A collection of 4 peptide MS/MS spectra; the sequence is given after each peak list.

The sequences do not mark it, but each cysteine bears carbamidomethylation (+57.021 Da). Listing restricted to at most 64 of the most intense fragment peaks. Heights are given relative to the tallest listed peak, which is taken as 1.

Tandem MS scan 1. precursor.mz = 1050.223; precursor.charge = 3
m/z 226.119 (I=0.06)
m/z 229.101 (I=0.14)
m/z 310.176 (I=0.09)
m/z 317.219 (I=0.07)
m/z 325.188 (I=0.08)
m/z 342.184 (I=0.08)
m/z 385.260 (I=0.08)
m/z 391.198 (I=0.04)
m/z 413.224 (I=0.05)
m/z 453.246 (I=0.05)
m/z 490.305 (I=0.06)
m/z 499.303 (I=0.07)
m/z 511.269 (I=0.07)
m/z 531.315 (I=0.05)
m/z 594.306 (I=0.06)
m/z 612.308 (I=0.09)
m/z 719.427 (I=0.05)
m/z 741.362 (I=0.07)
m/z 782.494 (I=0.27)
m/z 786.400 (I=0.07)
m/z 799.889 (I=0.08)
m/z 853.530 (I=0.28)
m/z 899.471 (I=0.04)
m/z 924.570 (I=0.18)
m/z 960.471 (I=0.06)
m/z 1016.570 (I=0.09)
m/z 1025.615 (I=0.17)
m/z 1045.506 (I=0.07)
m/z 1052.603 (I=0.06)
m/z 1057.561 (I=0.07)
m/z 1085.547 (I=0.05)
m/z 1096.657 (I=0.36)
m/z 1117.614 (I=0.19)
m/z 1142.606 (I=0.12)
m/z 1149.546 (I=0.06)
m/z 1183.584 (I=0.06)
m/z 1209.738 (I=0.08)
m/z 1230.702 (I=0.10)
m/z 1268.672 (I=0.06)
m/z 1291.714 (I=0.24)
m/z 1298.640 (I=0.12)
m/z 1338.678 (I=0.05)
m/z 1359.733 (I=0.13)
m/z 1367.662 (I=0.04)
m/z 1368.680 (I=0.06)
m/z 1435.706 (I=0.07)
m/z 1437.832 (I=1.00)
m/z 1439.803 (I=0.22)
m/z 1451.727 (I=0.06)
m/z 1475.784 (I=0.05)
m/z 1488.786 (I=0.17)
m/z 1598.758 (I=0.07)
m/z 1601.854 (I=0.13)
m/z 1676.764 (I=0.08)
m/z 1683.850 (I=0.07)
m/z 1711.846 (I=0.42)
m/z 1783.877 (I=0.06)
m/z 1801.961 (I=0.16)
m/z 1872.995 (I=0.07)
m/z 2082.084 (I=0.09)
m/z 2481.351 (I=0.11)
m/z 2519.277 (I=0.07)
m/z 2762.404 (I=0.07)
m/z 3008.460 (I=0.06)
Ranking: {"YPHLPYQLQASENGLPMIATAAGLLNPIR": "very likely"}
Annotation:
m/z 226.119 (I=0.06) ?
m/z 229.101 (I=0.14) internal PM
m/z 310.176 (I=0.09) ?
m/z 317.219 (I=0.07) ?
m/z 325.188 (I=0.08) internal LNP
m/z 342.184 (I=0.08) internal LPM
m/z 385.260 (I=0.08) y3
m/z 391.198 (I=0.04) ?
m/z 413.224 (I=0.05) internal PMIA
m/z 453.246 (I=0.05) ?
m/z 490.305 (I=0.06) ?
m/z 499.303 (I=0.07) y4
m/z 511.269 (I=0.07) b4
m/z 531.315 (I=0.05) ?
m/z 594.306 (I=0.06) ?
m/z 612.308 (I=0.09) ?
m/z 719.427 (I=0.05) y14++
m/z 741.362 (I=0.07) ?
m/z 782.494 (I=0.27) y7
m/z 786.400 (I=0.07) ?
m/z 799.889 (I=0.08) b14++
m/z 853.530 (I=0.28) y8
m/z 899.471 (I=0.04) ?
m/z 924.570 (I=0.18) y9
m/z 960.471 (I=0.06) ?
m/z 1016.570 (I=0.09) ?
m/z 1025.615 (I=0.17) y10
m/z 1045.506 (I=0.07) ?
m/z 1052.603 (I=0.06) ?
m/z 1057.561 (I=0.07) ?
m/z 1085.547 (I=0.05) ?
m/z 1096.657 (I=0.36) y11
m/z 1117.614 (I=0.19) ?
m/z 1142.606 (I=0.12) ?
m/z 1149.546 (I=0.06) ?
m/z 1183.584 (I=0.06) ?
m/z 1209.738 (I=0.08) y12
m/z 1230.702 (I=0.10) ?
m/z 1268.672 (I=0.06) ?
m/z 1291.714 (I=0.24) ?
m/z 1298.640 (I=0.12) b11
m/z 1338.678 (I=0.05) ?
m/z 1359.733 (I=0.13) ?
m/z 1367.662 (I=0.04) ?
m/z 1368.680 (I=0.06) ?
m/z 1435.706 (I=0.07) ?
m/z 1437.832 (I=1.00) y14
m/z 1439.803 (I=0.22) ?
m/z 1451.727 (I=0.06) ?
m/z 1475.784 (I=0.05) ?
m/z 1488.786 (I=0.17) ?
m/z 1598.758 (I=0.07) b14
m/z 1601.854 (I=0.13) ?
m/z 1676.764 (I=0.08) ?
m/z 1683.850 (I=0.07) a15
m/z 1711.846 (I=0.42) b15
m/z 1783.877 (I=0.06) ?
m/z 1801.961 (I=0.16) ?
m/z 1872.995 (I=0.07) ?
m/z 2082.084 (I=0.09) ?
m/z 2481.351 (I=0.11) ?
m/z 2519.277 (I=0.07) b24-H2O
m/z 2762.404 (I=0.07) ?
m/z 3008.460 (I=0.06) ?

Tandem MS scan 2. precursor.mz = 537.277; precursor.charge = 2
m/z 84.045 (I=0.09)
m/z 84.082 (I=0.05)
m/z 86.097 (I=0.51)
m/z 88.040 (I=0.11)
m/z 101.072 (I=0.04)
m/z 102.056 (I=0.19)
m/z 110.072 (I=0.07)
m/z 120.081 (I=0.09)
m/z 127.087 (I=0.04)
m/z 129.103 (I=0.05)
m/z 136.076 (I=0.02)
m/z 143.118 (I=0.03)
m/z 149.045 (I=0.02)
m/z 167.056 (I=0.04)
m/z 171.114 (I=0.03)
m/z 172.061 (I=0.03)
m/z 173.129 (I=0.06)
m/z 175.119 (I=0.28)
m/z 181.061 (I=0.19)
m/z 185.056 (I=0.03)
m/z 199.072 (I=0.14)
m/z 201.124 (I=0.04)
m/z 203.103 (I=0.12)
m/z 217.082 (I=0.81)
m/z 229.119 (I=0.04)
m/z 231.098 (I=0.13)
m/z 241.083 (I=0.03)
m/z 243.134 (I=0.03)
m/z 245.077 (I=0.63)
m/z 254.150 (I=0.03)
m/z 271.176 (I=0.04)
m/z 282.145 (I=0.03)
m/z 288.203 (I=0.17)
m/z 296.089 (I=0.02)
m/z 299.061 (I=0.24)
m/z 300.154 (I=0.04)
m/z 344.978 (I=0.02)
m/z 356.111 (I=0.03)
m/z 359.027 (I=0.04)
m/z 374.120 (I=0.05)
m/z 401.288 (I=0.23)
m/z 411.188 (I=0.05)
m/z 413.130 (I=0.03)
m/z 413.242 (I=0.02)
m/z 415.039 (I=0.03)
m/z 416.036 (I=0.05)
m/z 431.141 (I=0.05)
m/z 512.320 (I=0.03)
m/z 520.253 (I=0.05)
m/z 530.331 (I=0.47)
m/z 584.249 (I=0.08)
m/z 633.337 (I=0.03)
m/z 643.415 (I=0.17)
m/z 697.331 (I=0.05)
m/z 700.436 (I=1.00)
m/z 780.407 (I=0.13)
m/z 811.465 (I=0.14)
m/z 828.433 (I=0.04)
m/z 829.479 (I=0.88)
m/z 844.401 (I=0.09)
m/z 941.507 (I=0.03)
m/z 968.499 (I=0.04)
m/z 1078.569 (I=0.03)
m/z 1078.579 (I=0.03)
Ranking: {"DEEGLEIIR": "near certain"}
Annotation:
m/z 84.045 (I=0.09) Imm-E-H2O
m/z 84.082 (I=0.05) ?
m/z 86.097 (I=0.51) Imm-L/I
m/z 88.040 (I=0.11) a1
m/z 101.072 (I=0.04) ?
m/z 102.056 (I=0.19) Imm-E
m/z 110.072 (I=0.07) ?
m/z 120.081 (I=0.09) ?
m/z 127.087 (I=0.04) ?
m/z 129.103 (I=0.05) ?
m/z 136.076 (I=0.02) ?
m/z 143.118 (I=0.03) internal GL-CO
m/z 149.045 (I=0.02) ?
m/z 167.056 (I=0.04) ?
m/z 171.114 (I=0.03) internal GL
m/z 172.061 (I=0.03) ?
m/z 173.129 (I=0.06) ?
m/z 175.119 (I=0.28) y1
m/z 181.061 (I=0.19) ?
m/z 185.056 (I=0.03) ?
m/z 199.072 (I=0.14) ?
m/z 201.124 (I=0.04) ?
m/z 203.103 (I=0.12) ?
m/z 217.082 (I=0.81) a2
m/z 229.119 (I=0.04) ?
m/z 231.098 (I=0.13) ?
m/z 241.083 (I=0.03) ?
m/z 243.134 (I=0.03) internal LE
m/z 245.077 (I=0.63) b2
m/z 254.150 (I=0.03) ?
m/z 271.176 (I=0.04) y2-NH3
m/z 282.145 (I=0.03) internal EGL-H2O
m/z 288.203 (I=0.17) y2
m/z 296.089 (I=0.02) ?
m/z 299.061 (I=0.24) ?
m/z 300.154 (I=0.04) internal EGL
m/z 344.978 (I=0.02) ?
m/z 356.111 (I=0.03) b3-H2O
m/z 359.027 (I=0.04) ?
m/z 374.120 (I=0.05) b3
m/z 401.288 (I=0.23) y3
m/z 411.188 (I=0.05) ?
m/z 413.130 (I=0.03) b4-H2O
m/z 413.242 (I=0.02) internal GLEI
m/z 415.039 (I=0.03) ?
m/z 416.036 (I=0.05) ?
m/z 431.141 (I=0.05) b4
m/z 512.320 (I=0.03) y4-H2O
m/z 520.253 (I=0.05) ?
m/z 530.331 (I=0.47) y4
m/z 584.249 (I=0.08) ?
m/z 633.337 (I=0.03) ?
m/z 643.415 (I=0.17) y5
m/z 697.331 (I=0.05) ?
m/z 700.436 (I=1.00) y6
m/z 780.407 (I=0.13) ?
m/z 811.465 (I=0.14) y7-H2O
m/z 828.433 (I=0.04) ?
m/z 829.479 (I=0.88) y7
m/z 844.401 (I=0.09) ?
m/z 941.507 (I=0.03) ?
m/z 968.499 (I=0.04) ?
m/z 1078.569 (I=0.03) ?
m/z 1078.579 (I=0.03) ?

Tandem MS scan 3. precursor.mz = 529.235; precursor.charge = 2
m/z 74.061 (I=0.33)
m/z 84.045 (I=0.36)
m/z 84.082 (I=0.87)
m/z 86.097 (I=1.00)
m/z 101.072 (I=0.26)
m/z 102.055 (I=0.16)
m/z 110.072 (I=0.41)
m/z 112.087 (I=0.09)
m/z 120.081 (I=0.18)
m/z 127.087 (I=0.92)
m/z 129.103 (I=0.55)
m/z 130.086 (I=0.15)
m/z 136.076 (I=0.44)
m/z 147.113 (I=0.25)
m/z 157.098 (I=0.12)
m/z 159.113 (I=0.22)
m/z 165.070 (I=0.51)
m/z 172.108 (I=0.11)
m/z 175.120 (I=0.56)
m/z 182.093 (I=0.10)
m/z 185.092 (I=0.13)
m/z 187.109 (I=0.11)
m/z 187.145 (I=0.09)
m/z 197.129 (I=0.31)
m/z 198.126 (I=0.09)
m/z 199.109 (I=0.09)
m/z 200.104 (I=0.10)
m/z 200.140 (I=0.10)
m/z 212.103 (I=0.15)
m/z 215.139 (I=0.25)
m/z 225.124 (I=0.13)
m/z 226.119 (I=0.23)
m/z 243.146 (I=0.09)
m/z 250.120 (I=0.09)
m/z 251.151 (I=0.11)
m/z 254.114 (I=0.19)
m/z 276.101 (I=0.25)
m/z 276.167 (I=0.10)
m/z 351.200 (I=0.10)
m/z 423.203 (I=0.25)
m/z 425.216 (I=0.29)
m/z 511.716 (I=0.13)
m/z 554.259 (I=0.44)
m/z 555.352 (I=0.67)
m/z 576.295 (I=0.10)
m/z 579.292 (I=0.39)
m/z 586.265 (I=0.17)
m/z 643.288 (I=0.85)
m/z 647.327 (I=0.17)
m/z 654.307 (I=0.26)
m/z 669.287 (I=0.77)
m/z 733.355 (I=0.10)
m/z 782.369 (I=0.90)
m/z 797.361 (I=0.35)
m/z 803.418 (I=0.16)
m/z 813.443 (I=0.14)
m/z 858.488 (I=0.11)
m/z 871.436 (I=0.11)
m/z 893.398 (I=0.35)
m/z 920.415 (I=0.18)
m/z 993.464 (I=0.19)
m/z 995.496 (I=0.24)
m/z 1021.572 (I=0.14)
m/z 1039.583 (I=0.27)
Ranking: {"M[+15.9949]QLDESYR": "near certain"}
Annotation:
m/z 74.061 (I=0.33) ?
m/z 84.045 (I=0.36) Imm-E-H2O
m/z 84.082 (I=0.87) ?
m/z 86.097 (I=1.00) Imm-L/I
m/z 101.072 (I=0.26) Imm-Q
m/z 102.055 (I=0.16) Imm-E
m/z 110.072 (I=0.41) ?
m/z 112.087 (I=0.09) Imm-R-NH3
m/z 120.081 (I=0.18) ?
m/z 127.087 (I=0.92) ?
m/z 129.103 (I=0.55) ?
m/z 130.086 (I=0.15) ?
m/z 136.076 (I=0.44) Imm-Y
m/z 147.113 (I=0.25) ?
m/z 157.098 (I=0.12) ?
m/z 159.113 (I=0.22) ?
m/z 165.070 (I=0.51) ?
m/z 172.108 (I=0.11) ?
m/z 175.120 (I=0.56) y1
m/z 182.093 (I=0.10) ?
m/z 185.092 (I=0.13) ?
m/z 187.109 (I=0.11) ?
m/z 187.145 (I=0.09) ?
m/z 197.129 (I=0.31) ?
m/z 198.126 (I=0.09) ?
m/z 199.109 (I=0.09) ?
m/z 200.104 (I=0.10) ?
m/z 200.140 (I=0.10) ?
m/z 212.103 (I=0.15) b2-CH4SO
m/z 215.139 (I=0.25) ?
m/z 225.124 (I=0.13) ?
m/z 226.119 (I=0.23) ?
m/z 243.146 (I=0.09) ?
m/z 250.120 (I=0.09) ?
m/z 251.151 (I=0.11) ?
m/z 254.114 (I=0.19) ?
m/z 276.101 (I=0.25) b2
m/z 276.167 (I=0.10) ?
m/z 351.200 (I=0.10) ?
m/z 423.203 (I=0.25) ?
m/z 425.216 (I=0.29) y3
m/z 511.716 (I=0.13) ?
m/z 554.259 (I=0.44) y4
m/z 555.352 (I=0.67) ?
m/z 576.295 (I=0.10) ?
m/z 579.292 (I=0.39) ?
m/z 586.265 (I=0.17) ?
m/z 643.288 (I=0.85) ?
m/z 647.327 (I=0.17) ?
m/z 654.307 (I=0.26) ?
m/z 669.287 (I=0.77) y5
m/z 733.355 (I=0.10) ?
m/z 782.369 (I=0.90) y6
m/z 797.361 (I=0.35) ?
m/z 803.418 (I=0.16) ?
m/z 813.443 (I=0.14) ?
m/z 858.488 (I=0.11) ?
m/z 871.436 (I=0.11) ?
m/z 893.398 (I=0.35) y7-NH3
m/z 920.415 (I=0.18) ?
m/z 993.464 (I=0.19) ?
m/z 995.496 (I=0.24) ?
m/z 1021.572 (I=0.14) ?
m/z 1039.583 (I=0.27) ?

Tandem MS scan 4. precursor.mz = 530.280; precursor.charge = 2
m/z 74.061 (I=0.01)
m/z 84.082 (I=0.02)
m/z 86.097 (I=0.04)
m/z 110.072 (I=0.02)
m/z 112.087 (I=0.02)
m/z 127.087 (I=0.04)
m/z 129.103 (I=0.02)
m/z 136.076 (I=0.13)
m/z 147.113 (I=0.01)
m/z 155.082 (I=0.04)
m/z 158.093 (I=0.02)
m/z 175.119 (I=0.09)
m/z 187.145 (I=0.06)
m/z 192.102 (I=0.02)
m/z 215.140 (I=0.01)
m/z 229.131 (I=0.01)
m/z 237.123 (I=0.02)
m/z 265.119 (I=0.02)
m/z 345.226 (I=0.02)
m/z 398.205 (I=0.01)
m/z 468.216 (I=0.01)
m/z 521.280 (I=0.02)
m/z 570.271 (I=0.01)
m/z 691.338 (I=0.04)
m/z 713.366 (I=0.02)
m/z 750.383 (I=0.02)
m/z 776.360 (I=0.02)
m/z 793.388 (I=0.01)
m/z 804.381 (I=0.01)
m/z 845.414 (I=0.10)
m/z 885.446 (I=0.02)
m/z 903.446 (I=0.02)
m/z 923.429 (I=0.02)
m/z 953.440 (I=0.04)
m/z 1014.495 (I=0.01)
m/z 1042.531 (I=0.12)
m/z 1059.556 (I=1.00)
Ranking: {"RVGELSGGER": "very likely"}
Annotation:
m/z 74.061 (I=0.01) ?
m/z 84.082 (I=0.02) ?
m/z 86.097 (I=0.04) Imm-L/I
m/z 110.072 (I=0.02) ?
m/z 112.087 (I=0.02) Imm-R-NH3
m/z 127.087 (I=0.04) ?
m/z 129.103 (I=0.02) ?
m/z 136.076 (I=0.13) ?
m/z 147.113 (I=0.01) ?
m/z 155.082 (I=0.04) ?
m/z 158.093 (I=0.02) y1-NH3
m/z 175.119 (I=0.09) y1
m/z 187.145 (I=0.06) ?
m/z 192.102 (I=0.02) ?
m/z 215.140 (I=0.01) ?
m/z 229.131 (I=0.01) ?
m/z 237.123 (I=0.02) ?
m/z 265.119 (I=0.02) ?
m/z 345.226 (I=0.02) ?
m/z 398.205 (I=0.01) ?
m/z 468.216 (I=0.01) ?
m/z 521.280 (I=0.02) parent-H2O++
m/z 570.271 (I=0.01) ?
m/z 691.338 (I=0.04) ?
m/z 713.366 (I=0.02) ?
m/z 750.383 (I=0.02) ?
m/z 776.360 (I=0.02) ?
m/z 793.388 (I=0.01) ?
m/z 804.381 (I=0.01) y8
m/z 845.414 (I=0.10) ?
m/z 885.446 (I=0.02) b9
m/z 903.446 (I=0.02) y9
m/z 923.429 (I=0.02) ?
m/z 953.440 (I=0.04) ?
m/z 1014.495 (I=0.01) ?
m/z 1042.531 (I=0.12) ?
m/z 1059.556 (I=1.00) parent

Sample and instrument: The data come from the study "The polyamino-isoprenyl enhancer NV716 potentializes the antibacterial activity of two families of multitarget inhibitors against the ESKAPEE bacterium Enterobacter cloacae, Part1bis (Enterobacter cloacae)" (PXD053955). In terms of species, the sample is from Enterobacter cloacae. The enzyme used for digestion was trypsin. Note that the instrument was Q Exactive Plus. Peaks come from MaxQuant's processed lists, in which most multiply charged fragments are given as 1+.